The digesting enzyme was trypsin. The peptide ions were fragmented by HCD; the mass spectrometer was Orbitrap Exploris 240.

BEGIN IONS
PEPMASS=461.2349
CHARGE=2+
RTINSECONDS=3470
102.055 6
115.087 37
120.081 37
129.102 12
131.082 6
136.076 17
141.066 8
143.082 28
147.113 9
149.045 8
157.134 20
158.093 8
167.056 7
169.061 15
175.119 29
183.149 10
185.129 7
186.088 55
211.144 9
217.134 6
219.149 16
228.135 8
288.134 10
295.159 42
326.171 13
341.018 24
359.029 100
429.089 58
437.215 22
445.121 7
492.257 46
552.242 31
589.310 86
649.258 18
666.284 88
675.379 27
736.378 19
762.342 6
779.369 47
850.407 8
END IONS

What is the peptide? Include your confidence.
ANFPPYGR
Estimated confidence: 99%

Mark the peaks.
589.310 (y5), 186.088 (b2), 492.257 (y4), 295.159 (y5^2+), 120.081 (F immonium), 175.119 (y1), 736.378 (y6), 136.076 (Y immonium), 169.061 (b2-NH3), 158.093 (a2)